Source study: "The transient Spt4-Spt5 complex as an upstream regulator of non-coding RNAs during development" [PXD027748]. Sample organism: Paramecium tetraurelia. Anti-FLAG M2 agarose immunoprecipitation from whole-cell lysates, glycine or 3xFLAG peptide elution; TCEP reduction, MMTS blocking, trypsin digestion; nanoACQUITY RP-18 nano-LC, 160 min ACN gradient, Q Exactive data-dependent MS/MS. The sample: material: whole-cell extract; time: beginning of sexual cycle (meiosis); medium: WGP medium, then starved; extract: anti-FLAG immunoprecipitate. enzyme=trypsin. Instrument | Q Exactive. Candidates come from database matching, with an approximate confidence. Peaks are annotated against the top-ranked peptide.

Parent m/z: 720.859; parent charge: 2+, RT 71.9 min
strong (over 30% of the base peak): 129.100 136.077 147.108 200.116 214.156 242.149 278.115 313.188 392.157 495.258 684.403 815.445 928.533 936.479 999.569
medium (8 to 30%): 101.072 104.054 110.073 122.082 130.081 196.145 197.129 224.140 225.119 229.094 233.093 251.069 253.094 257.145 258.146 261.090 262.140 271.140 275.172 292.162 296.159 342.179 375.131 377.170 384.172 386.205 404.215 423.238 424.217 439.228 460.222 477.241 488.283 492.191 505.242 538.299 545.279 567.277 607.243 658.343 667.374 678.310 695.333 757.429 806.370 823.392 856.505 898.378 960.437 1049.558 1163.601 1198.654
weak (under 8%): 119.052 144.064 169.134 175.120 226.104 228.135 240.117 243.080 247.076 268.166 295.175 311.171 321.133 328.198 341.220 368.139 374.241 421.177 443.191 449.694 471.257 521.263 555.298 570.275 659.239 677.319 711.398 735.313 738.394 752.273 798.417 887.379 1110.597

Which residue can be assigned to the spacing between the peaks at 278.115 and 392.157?
The gap comes to 114.042. The residue that fits is asparagine (N), residue mass 114.043.

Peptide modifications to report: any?
No modification to report.

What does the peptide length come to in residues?
Number of residues: 11.

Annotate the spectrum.
275.17: y2, 404.22: y3, 567.28: y4, 695.33: y5, 823.39: y6, 936.48: y7, 1049.56: y8, 1163.60: y9, 278.12: b2, 392.16: b3, 505.24: b4, 258.15: y2-NH3, 386.21: y3-H2O, 677.32: y5-H2O, 678.31: y5-NH3, 806.37: y6-NH3, 460.22: y7-NH3^2, 261.09: b2-NH3, 375.13: b3-NH3, 341.22: internal-NLL, 342.18: internal-NNL, 101.07: imm(Q), 136.08: imm(Y)

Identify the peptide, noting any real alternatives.
YNNLLQQYEQK [99%]

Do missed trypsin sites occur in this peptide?
No site was missed.

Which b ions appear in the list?
b2, b3 and b4.